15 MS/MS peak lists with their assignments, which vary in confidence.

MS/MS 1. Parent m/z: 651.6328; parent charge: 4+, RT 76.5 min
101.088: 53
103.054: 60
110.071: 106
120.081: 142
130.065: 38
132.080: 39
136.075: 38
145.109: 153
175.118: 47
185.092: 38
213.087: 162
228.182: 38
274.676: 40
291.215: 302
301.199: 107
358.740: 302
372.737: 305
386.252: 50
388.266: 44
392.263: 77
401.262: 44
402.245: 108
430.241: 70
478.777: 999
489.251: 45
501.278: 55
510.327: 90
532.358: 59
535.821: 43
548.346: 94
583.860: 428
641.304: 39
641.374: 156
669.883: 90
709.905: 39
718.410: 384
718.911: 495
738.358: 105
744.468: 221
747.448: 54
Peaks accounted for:
m/z 120.081: immonium F
m/z 145.109: tag ion
m/z 185.092: internal-PD-CO
m/z 213.087: internal-PD
m/z 274.676: b2++
m/z 291.215: y1
m/z 372.737: b4++
m/z 401.262: y2-H2O
m/z 402.245: y2-NH3
m/z 478.777: b6++
m/z 510.327: y6++
m/z 532.358: y3
m/z 548.346: b2
m/z 583.860: y7++
m/z 641.374: y8++
m/z 669.883: y9++
m/z 718.410: y10++
m/z 718.911: y10++ 13C
m/z 744.468: b4
m/z 747.448: y5
Leading candidate: [+144.1021]-MK[+144.1021]PVPDLVPGN[+0.9840]FK[+144.1021]SQLQK[+144.1021] (98%)
Modified residues: an iTRAQ 4-plex tag on the N-terminus, an iTRAQ 4-plex tag on K2, deamidation on N11, an iTRAQ 4-plex tag on K13 and an iTRAQ 4-plex tag on K18; Monoisotopic mass: 2602.5004 Da

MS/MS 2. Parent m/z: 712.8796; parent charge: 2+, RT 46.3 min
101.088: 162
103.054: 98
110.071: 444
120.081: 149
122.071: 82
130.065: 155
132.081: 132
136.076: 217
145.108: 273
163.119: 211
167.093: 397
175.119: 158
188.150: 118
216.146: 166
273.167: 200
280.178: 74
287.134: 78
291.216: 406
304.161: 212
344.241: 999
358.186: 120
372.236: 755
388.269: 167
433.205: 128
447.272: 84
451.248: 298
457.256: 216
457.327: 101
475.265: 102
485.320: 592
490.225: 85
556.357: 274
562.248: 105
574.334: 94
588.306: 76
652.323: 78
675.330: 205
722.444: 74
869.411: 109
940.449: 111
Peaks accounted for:
m/z 110.071: immonium H
m/z 145.108: tag ion
m/z 175.119: y1
m/z 188.150: a1
m/z 216.146: b1
m/z 273.167: b2
m/z 287.134: y2-NH3
m/z 304.161: y2
m/z 344.241: a3
m/z 372.236: b3
m/z 433.205: y3
m/z 457.327: a4
m/z 485.320: b4
m/z 556.357: b5
m/z 562.248: y4
m/z 675.330: y5
m/z 869.411: y6
m/z 940.449: y7
Leading candidate: [+144.1021]-AGVLAH[+57.0215]LEEER (75%)

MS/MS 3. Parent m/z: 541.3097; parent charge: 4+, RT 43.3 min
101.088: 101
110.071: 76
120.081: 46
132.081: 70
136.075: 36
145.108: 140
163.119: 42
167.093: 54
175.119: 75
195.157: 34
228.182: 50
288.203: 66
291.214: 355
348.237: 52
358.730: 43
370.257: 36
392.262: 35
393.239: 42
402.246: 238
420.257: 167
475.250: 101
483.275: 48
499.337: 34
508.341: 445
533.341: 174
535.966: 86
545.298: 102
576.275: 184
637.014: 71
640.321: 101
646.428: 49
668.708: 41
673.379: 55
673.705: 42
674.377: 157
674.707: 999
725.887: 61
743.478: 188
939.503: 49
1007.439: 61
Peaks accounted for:
m/z 145.108: tag ion
m/z 175.119: y1
m/z 288.203: y2
m/z 393.239: b4-H2O++
m/z 402.246: b4++
m/z 483.275: b8+++
Leading candidate: [+144.1021]-K[+144.1021]VTE[+57.0215]ENK[+144.1021]ELANELR (30%)

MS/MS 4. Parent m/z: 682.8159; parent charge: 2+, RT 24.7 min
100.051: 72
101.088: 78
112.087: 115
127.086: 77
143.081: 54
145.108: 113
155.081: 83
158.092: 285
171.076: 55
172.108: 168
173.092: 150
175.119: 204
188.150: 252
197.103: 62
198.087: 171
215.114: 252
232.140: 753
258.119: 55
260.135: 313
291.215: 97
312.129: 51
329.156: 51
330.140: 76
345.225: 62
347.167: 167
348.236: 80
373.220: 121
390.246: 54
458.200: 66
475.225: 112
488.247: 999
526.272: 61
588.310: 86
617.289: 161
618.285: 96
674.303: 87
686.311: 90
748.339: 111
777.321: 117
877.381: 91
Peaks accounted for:
m/z 112.087: immonium R-NH3
m/z 145.108: tag ion
m/z 158.092: y1-NH3
m/z 175.119: y1
m/z 215.114: y2-NH3
m/z 232.140: y2
m/z 260.135: b1
m/z 329.156: y3-H2O
m/z 330.140: y3-NH3
m/z 345.225: a2
m/z 347.167: y3
m/z 373.220: b2
m/z 458.200: y4-NH3
m/z 475.225: y4
m/z 488.247: b3
m/z 588.310: y5
m/z 617.289: b4
m/z 674.303: parent-NH3++
m/z 748.339: y6
m/z 777.321: b5
m/z 877.381: y7
Leading candidate: [+144.1021]-DIDEC[+57.0215]LQN[+0.9840]GR (99%)
Modified residues: an iTRAQ 4-plex tag on the N-terminus, carbamidomethylation on C5 and deamidation on N8; Monoisotopic mass: 1363.6160 Da

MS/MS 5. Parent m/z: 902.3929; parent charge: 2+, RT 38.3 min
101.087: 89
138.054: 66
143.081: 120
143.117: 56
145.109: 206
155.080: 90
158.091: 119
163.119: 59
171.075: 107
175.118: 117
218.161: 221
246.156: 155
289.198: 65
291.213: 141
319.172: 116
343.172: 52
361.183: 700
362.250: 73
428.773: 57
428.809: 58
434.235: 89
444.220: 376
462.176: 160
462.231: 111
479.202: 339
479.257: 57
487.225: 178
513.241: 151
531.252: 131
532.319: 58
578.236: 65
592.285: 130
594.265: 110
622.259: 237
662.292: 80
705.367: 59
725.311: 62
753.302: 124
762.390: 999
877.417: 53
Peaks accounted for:
m/z 145.109: tag ion
m/z 158.091: y1-NH3
m/z 175.118: y1
m/z 218.161: a1
m/z 246.156: b1
m/z 319.172: y3
m/z 343.172: b2-H2O
m/z 361.183: b2
m/z 434.235: a3
m/z 444.220: b3-H2O
m/z 462.176: y4-NH3
m/z 462.231: b3
m/z 479.202: y4
m/z 592.285: y5
m/z 594.265: a4
m/z 622.259: b4
m/z 705.367: y6
m/z 753.302: b5
m/z 762.390: y7
m/z 877.417: y8
Leading candidate: [+144.1021]-TDTC[+57.0215]MSSN[+0.9840]GLLC[+57.0215]SGR (90%)
Modified residues: an iTRAQ 4-plex tag on the N-terminus, carbamidomethylation on C4, deamidation on N8 and carbamidomethylation on C12; Monoisotopic mass: 1802.7719 Da

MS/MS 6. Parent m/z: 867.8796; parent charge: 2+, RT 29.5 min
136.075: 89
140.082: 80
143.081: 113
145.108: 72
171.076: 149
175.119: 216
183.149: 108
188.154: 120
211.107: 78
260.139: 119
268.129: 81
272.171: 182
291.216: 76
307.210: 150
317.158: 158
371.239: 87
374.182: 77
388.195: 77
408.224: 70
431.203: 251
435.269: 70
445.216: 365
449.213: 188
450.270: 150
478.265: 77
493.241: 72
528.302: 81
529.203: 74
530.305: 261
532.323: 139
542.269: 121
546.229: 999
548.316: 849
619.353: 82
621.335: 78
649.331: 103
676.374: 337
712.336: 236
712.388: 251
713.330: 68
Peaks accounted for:
m/z 136.075: immonium Y
m/z 145.108: tag ion
m/z 175.119: y1
m/z 260.139: b1
m/z 272.171: y2
m/z 371.239: y3
m/z 374.182: b2
m/z 431.203: b3
m/z 529.203: b4-NH3
m/z 546.229: b4
m/z 621.335: y5
Leading candidate: [+144.1021]-DNGN[+0.9840]GTYSC[+57.0215]SYVPR (98%)
Modified residues: an iTRAQ 4-plex tag on the N-terminus, deamidation on N4 and carbamidomethylation on C9; Monoisotopic mass: 1733.7437 Da

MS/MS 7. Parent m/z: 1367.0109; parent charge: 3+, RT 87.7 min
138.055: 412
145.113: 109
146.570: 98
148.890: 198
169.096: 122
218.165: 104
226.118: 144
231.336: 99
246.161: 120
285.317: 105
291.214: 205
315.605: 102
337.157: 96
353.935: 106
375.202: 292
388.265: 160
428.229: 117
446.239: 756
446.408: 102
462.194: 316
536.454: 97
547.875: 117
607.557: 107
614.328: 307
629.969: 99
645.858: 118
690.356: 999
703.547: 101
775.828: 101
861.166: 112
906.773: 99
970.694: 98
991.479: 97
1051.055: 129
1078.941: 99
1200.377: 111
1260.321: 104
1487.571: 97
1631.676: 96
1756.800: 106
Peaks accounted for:
m/z 218.165: a1
m/z 246.161: b1
m/z 375.202: b2
m/z 428.229: b3-H2O
m/z 446.239: b3
m/z 614.328: b5
m/z 690.356: y6
Leading candidate: [+144.1021]-TEAPAPASSTPQEPWPGPTAPSPTSRPPWAVDPAFAER as its M+1 isotope (60%)

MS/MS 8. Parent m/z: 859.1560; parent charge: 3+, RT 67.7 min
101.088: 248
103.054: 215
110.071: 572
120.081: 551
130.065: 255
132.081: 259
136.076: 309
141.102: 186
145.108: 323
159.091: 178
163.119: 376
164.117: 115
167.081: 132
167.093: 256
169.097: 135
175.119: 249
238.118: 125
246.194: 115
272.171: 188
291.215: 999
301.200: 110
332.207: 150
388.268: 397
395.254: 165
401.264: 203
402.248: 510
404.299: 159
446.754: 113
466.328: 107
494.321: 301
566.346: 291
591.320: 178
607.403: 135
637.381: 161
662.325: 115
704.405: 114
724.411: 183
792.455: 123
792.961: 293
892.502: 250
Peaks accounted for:
m/z 110.071: immonium H
m/z 120.081: immonium F
m/z 141.102: internal-PA-CO
m/z 145.108: tag ion
m/z 169.097: internal-PA
m/z 291.215: y1
m/z 395.254: b2
m/z 401.264: y2-H2O
m/z 402.248: y2-NH3
m/z 446.754: y7++
m/z 466.328: a3
m/z 494.321: b3
m/z 566.346: y3
m/z 607.403: b4
m/z 637.381: y4
m/z 724.411: y5
m/z 792.455: b11++
m/z 792.961: b11++ 13C
m/z 892.502: y7
Leading candidate: [+144.1021]-LHVLLFK[+144.1021]EEGEVPASAFQK[+144.1021] as its M+1 isotope (99%)
Modified residues: an iTRAQ 4-plex tag on the N-terminus, an iTRAQ 4-plex tag on K7 and an iTRAQ 4-plex tag on K19; Monoisotopic mass: 2573.4583 Da

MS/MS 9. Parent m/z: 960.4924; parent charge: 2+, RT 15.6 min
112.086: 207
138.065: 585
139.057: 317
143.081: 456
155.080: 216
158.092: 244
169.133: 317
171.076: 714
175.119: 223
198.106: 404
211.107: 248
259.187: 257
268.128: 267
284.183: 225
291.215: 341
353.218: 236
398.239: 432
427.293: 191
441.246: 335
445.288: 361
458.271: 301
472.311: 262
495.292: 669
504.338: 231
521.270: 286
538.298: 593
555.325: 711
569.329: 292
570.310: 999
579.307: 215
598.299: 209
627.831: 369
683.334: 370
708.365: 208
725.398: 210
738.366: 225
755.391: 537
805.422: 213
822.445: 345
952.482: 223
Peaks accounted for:
m/z 112.086: immonium R-NH3
m/z 143.081: internal-P[+15.9949]G-CO
m/z 155.080: internal-GP
m/z 158.092: y1-NH3
m/z 171.076: internal-P[+15.9949]G
m/z 175.119: y1
m/z 211.107: internal-PP[+15.9949]
m/z 268.128: internal-GPP[+15.9949]
m/z 427.293: a3
m/z 441.246: y4-NH3
m/z 458.271: y4
m/z 538.298: y5-NH3
m/z 555.325: y5
m/z 569.329: b4
m/z 598.299: b12++
m/z 683.334: b14++
m/z 708.365: y7-NH3
m/z 725.398: y7
m/z 738.366: b6-NH3
m/z 755.391: b6
m/z 805.422: y8-NH3
m/z 822.445: y8
Leading candidate: [+144.1021]-RGPNGEAGSAGPP[+15.9949]GPP[+15.9949]GLR (40%)

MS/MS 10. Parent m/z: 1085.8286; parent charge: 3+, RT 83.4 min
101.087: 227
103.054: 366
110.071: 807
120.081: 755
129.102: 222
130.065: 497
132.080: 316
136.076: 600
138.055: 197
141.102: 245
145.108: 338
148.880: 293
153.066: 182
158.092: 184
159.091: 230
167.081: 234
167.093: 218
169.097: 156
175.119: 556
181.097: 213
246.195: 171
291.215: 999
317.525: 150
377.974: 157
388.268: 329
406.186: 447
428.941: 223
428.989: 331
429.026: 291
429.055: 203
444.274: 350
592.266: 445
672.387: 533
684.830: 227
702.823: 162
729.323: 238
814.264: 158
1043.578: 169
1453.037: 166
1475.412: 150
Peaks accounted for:
m/z 110.071: immonium H
m/z 120.081: immonium F
m/z 145.108: tag ion
m/z 158.092: y1-NH3
m/z 159.091: immonium W
m/z 175.119: y1
m/z 406.186: y3
m/z 444.274: b2
m/z 592.266: y4
m/z 672.387: b4
m/z 729.323: y5
Leading candidate: [+144.1021]-LWLDNTENDLNQGDDHGFSPLHWAC[+57.0215]R as its M+1 isotope (30%); [+144.1021]-LWLDNTENDLN[+0.9840]QGDDHGFSPLHWAC[+57.0215]R (10%); [+144.1021]-LWLDNTEN[+0.9840]DLNQGDDHGFSPLHWAC[+57.0215]R (10%); [+144.1021]-LWLDN[+0.9840]TENDLNQGDDHGFSPLHWAC[+57.0215]R (5%)
The 1 Da shift has two readings: isotope or deamidation.

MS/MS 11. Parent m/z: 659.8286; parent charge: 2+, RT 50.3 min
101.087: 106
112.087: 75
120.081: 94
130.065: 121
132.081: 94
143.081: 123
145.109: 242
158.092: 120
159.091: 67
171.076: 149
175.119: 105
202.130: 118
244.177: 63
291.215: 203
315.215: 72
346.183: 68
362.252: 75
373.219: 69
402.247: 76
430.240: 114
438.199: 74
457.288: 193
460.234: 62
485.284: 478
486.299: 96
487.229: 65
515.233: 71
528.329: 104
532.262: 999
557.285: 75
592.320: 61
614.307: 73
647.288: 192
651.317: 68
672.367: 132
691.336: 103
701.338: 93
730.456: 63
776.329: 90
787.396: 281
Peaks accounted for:
m/z 112.087: immonium R-NH3
m/z 145.109: tag ion
m/z 158.092: y1-NH3
m/z 159.091: immonium W
m/z 175.119: y1
m/z 244.177: b1
m/z 346.183: y3
m/z 402.247: a2
m/z 430.240: b2
m/z 515.233: y4-NH3
m/z 532.262: y4
m/z 647.288: y5
m/z 651.317: parent-NH3++
m/z 672.367: b4
m/z 776.329: y6
m/z 787.396: b5
Leading candidate: [+144.1021]-VE[+57.0215]LEDWNGR (45%); [+144.1021]-VELE[+57.0215]DWNGR (30%)
Localization is not certain.

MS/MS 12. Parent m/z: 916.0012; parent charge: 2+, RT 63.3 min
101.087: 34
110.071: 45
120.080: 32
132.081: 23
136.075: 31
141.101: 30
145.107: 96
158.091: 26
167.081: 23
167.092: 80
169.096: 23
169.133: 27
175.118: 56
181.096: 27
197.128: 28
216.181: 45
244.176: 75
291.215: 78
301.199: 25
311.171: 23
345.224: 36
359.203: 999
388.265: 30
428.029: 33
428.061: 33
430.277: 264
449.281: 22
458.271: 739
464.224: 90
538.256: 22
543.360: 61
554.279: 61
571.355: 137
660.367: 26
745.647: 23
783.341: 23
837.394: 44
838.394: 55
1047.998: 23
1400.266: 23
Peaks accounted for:
m/z 110.071: immonium H
m/z 145.107: tag ion
m/z 158.091: y1-NH3
m/z 169.133: internal-PV-CO
m/z 175.118: y1
m/z 197.128: internal-PV
m/z 216.181: a1
m/z 244.176: b1
m/z 311.171: internal-PVN
m/z 359.203: b2
m/z 430.277: a3
m/z 458.271: b3
m/z 543.360: a4
m/z 554.279: y4
m/z 571.355: b4
m/z 837.394: y7
Leading candidate: [+144.1021]-VDVIPVNLPGEH[+57.0215]GQR (70%)

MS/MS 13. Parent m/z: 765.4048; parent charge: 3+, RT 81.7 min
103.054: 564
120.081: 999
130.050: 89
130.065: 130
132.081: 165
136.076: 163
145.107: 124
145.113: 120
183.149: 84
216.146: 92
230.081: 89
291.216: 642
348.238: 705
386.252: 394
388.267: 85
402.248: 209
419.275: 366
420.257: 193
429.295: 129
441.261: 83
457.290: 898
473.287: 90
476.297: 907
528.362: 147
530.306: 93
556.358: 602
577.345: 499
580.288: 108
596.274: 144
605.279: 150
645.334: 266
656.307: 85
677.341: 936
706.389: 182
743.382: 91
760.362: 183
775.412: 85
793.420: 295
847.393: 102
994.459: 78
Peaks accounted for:
m/z 136.076: immonium Y
m/z 216.146: b1
m/z 291.216: y1
m/z 386.252: b3
m/z 402.248: y2-H2O
m/z 420.257: y2
m/z 429.295: a4
m/z 457.290: b4
m/z 528.362: a5
m/z 556.358: b5
m/z 580.288: y3
m/z 677.341: y4
Leading candidate: [+144.1021]-AIGAVPLIQ[+0.9840]GEYM[+15.9949]IPC[+57.0215]EK[+144.1021] (45%); [+144.1021]-AIGAVPLIQGEYM[+15.9949]IPC[+57.0215]EK[+144.1021] as its M+1 isotope (30%); [+144.1021]-AIGAVP[+15.9949]LIQGEYMIPC[+57.0215]EK[+144.1021] as its M+1 isotope (10%)

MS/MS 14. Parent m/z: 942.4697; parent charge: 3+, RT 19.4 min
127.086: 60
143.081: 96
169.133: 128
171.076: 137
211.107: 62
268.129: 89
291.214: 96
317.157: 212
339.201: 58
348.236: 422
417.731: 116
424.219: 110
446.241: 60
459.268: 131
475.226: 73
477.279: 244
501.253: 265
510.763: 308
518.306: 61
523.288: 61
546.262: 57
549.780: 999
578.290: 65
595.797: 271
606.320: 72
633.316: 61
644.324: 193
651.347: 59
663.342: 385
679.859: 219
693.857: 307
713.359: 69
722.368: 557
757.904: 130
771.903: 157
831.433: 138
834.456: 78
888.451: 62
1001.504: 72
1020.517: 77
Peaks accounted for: nothing assigned
Leading candidate: unidentified

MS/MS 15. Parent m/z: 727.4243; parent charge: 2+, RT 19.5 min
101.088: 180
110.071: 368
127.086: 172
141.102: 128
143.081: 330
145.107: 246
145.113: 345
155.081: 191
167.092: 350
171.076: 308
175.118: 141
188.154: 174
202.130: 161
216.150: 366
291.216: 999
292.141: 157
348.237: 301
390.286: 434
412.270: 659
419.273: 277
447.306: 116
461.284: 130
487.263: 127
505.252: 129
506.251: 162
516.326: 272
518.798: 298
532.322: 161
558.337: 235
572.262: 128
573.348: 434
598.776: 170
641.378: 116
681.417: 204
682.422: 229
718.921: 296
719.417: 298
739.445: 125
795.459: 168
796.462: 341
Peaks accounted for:
m/z 110.071: immonium H
m/z 188.154: a1
m/z 216.150: b1
m/z 291.216: y1
m/z 390.286: y2
m/z 412.270: b3-H2O
m/z 558.337: b4
m/z 641.378: b5-H2O
m/z 681.417: y4
m/z 718.921: parent-NH3++
m/z 719.417: parent-NH3++ 13C
m/z 795.459: y6
Leading candidate: [+144.1021]-ALTQTGGPH[+57.0215]VK[+144.1021] (70%)

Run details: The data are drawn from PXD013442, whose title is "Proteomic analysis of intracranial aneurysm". The sample material stems from Homo sapiens. Recorded for this sample: material: brain vessel tissue; groups in itraq mix: control and three intracranial aneurysm subgroups (pooled). Proteolysis was carried out with trypsin. Fragmentation by HCD; spectra measured on LTQ Orbitrap.